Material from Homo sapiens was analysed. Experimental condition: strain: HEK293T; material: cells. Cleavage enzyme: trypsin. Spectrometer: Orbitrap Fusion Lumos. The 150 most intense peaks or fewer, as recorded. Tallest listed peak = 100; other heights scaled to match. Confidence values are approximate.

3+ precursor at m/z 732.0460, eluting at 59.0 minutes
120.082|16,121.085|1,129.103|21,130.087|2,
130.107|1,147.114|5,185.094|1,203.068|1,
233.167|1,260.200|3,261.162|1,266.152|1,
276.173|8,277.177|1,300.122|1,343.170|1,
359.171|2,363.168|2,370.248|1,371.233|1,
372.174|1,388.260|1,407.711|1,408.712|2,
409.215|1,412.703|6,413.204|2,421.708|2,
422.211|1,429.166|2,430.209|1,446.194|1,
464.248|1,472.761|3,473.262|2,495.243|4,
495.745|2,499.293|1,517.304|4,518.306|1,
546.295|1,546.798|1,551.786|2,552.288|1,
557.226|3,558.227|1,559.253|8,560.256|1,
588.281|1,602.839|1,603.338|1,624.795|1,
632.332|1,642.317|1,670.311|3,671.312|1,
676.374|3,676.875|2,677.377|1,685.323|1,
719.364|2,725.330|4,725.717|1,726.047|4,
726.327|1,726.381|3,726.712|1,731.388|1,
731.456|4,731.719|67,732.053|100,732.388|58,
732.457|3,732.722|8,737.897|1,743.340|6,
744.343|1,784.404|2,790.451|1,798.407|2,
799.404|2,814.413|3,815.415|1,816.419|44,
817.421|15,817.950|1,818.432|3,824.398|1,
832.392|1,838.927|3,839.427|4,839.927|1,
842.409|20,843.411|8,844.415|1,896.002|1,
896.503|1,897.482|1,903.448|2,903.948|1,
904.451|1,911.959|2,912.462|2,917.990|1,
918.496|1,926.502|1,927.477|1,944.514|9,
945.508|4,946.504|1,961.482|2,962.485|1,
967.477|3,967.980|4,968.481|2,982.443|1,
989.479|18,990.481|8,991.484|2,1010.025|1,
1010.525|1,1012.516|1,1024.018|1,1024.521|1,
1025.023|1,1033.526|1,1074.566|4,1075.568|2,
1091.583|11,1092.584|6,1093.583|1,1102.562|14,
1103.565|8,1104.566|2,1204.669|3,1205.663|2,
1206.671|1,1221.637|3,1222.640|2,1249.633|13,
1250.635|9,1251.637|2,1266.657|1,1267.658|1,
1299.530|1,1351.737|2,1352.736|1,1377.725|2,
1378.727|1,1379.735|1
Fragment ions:
- 147.114: y1
- 260.200: y2
- 388.260: y3
- 517.304: y4
- 1033.526: y19++
- 370.248: b4
- 464.248: b9++
- 839.427: b16++
- 1024.521: b19++
- 129.103: y1-H2O
- 130.087: y1-NH3
- 371.233: y3-NH3
- 499.293: y4-H2O
- 726.047: p-H2O+++
- 732.053: p+++
- 130.107: y1-H2O isotope
- 518.306: y4 isotope
- 726.381: p-H2O+++ isotope
- 726.712: p-H2O+++ 2nd isotope
- 732.388: p+++ isotope
- 732.722: p+++ 2nd isotope
- 839.927: b16++ isotope
- 1025.023: b19++ isotope
Best candidate: KLGADDVIDYKSGSVEEQLK [90%]
Molecular formula: C95H156N24O35; Precursor error: -0.1 ppm; Cleavages seen: 7 of 19; Protein: NAD(P)H oxidoreductase RTN4IP1, mitochondrial (RTN4IP1, Q8WWV3); Location: 246-265; Measured neutral mass: 2193.116 Da; Order taken from the database: L2-A4, D5-D9, Y10-E16